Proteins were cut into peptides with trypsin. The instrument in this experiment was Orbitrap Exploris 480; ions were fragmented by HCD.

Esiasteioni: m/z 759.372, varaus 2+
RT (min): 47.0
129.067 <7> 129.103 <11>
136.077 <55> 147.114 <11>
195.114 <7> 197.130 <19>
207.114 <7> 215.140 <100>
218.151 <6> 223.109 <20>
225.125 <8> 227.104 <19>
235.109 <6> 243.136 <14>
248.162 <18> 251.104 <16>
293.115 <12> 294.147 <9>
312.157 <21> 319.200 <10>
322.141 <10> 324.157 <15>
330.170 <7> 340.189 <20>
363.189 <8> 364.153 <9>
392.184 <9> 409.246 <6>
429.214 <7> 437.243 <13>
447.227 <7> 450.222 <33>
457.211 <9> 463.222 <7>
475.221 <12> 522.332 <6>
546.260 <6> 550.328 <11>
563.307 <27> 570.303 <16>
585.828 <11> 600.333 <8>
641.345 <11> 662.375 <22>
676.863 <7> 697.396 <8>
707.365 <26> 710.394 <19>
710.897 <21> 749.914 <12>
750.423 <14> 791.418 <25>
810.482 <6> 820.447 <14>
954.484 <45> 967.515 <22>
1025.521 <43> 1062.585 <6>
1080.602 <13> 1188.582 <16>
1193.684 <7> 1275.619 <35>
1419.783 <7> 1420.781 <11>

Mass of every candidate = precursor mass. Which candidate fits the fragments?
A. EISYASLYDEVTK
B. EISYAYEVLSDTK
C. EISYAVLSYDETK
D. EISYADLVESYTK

Answer: B
How many b and y ions does each candidate match? 8 for A, 13 for B, 8 for C and 8 for D.

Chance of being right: 99%
Ions assigned:
129.103 y1-H2O
136.077 imm. Y
147.114 y1
207.114 internal YA-CO
215.140 a2
223.109 internal SY-CO
225.125 b2-H2O
235.109 internal YA
243.136 b2
248.162 y2
251.104 internal SY
293.115 internal YE
312.157 b3-H2O
322.141 internal SYA
330.170 b3
363.189 y3
364.153 internal AYE
392.184 internal YEV
450.222 y4
463.222 internal AYEV
475.221 b4-H2O
546.260 b5-H2O
563.307 y5
662.375 y6
791.418 y7
954.484 y8
1025.521 y9
1188.582 y10
1275.619 y11